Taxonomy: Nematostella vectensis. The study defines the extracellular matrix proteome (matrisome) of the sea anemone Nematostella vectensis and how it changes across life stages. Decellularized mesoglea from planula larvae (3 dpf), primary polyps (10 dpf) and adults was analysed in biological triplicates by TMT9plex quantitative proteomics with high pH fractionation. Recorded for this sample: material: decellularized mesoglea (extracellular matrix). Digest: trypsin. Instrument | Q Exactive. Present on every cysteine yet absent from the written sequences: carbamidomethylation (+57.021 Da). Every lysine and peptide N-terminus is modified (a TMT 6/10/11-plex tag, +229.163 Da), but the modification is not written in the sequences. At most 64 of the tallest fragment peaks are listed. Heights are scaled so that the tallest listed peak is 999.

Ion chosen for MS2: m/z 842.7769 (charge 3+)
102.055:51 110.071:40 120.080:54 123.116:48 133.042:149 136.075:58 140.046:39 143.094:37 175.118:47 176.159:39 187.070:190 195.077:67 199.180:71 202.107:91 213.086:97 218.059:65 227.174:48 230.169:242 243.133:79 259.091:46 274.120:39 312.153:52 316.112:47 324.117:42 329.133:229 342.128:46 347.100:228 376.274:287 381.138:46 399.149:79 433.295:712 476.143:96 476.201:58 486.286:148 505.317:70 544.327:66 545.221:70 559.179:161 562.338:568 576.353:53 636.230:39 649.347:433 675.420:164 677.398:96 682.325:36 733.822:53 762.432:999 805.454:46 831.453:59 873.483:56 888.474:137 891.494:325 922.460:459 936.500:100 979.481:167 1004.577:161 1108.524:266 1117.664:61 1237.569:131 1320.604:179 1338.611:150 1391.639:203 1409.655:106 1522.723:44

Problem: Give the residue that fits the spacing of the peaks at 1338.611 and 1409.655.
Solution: The gap equals 71.044 and corresponds to alanine (A), which has a residue mass of 71.037.

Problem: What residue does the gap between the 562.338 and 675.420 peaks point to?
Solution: That is a gap of 113.082, so it matches leucine or isoleucine (L/I) (residue mass 113.084).

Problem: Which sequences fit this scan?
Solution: GAGAYICGEETALIESLEGK
Assignment confidence: 99%
Also possible: none

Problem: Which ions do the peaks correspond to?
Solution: 376.274 (y1), 433.295 (y2), 562.338 (y3), 675.420 (y4), 891.494 (y6), 1004.577 (y7), 1117.664 (y8), 486.286 (b4), 649.347 (b5), 762.432 (b6), 922.460 (b7), 979.481 (b8), 1108.524 (b9), 1237.569 (b10), 1338.611 (b11), 1409.655 (b12), 1522.723 (b13), 544.327 (y3-H2O), 873.483 (y6-H2O), 1320.604 (b11-H2O), 1391.639 (b12-H2O), 187.070 (internal GE), 199.180 (internal LI-CO), 218.059 (internal CG), 227.174 (internal LI), 243.133 (internal IE), 259.091 (internal EE), 274.120 (internal IC), 316.112 (internal GEE), 347.100 (internal CGE), 476.143 (internal CGEE), 102.055 (imm E), 133.042 (imm C(cam)), 136.075 (imm Y), 230.169 (intact tag)

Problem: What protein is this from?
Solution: NADH dehydrogenase [ubiquinone] flavoprotein 1, mitochondrial (NEMVEDRAFT_v1g181539, A7RST7), residues 211 to 230.